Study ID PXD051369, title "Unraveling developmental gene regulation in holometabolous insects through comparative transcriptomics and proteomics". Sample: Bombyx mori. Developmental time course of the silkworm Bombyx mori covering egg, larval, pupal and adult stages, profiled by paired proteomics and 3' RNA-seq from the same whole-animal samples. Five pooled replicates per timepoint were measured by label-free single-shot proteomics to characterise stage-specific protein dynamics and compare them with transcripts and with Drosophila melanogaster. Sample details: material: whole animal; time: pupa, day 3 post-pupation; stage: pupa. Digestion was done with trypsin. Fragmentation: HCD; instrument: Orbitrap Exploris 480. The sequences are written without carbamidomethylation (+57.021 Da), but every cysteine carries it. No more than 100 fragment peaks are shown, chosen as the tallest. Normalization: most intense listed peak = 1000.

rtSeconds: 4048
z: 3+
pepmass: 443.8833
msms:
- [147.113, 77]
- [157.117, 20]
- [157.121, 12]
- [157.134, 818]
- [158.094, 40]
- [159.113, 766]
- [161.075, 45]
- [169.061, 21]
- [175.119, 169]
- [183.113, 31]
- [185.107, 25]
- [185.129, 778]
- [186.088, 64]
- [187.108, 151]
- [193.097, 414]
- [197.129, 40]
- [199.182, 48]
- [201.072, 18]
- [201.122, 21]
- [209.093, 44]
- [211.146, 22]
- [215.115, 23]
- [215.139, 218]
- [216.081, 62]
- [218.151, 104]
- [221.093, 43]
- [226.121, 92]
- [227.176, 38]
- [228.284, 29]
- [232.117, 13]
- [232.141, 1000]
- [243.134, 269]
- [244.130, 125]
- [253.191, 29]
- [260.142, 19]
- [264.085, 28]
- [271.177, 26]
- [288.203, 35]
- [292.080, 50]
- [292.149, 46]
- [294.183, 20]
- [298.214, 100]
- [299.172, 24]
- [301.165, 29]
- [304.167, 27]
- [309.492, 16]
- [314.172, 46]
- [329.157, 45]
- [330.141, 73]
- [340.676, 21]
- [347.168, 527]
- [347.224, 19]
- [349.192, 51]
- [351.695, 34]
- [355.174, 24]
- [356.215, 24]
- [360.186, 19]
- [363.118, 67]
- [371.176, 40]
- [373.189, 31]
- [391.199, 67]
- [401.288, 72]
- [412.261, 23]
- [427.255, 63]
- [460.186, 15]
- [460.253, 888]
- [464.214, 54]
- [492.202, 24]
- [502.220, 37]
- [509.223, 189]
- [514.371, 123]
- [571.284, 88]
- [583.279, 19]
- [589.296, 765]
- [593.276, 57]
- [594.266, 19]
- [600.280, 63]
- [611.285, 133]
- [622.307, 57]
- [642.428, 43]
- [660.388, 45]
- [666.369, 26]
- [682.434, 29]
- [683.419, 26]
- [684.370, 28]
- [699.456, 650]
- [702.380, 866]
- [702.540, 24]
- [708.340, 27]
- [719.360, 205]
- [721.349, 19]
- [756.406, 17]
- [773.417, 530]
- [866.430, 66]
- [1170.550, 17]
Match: GYDKFPICMAK
Assignment confidence: 0.90
Close rivals: nothing close
Theoretical neutral mass: 1328.6257 Da; Precursor error: +1.8 ppm; Cleavages seen: 8 of 10; Protein: C-1-tetrahydrofolate synthase, cytoplasmic (101743494, A0A8R1WIE0); Taxon: Bombyx mori; Residues the ladder does not order: G1-Y2, D3-K4
Peak annotations:
193.097 → a2
719.360 → y6
509.223 → y4
611.285 → b5
218.151 → y2
147.113 → y1
866.430 → y7
622.307 → y5
593.276 → b5-H2O
464.214 → b4
349.192 → y3
221.093 → b2
708.340 → b6
201.122 → y2-NH3
360.186 → y6²⁺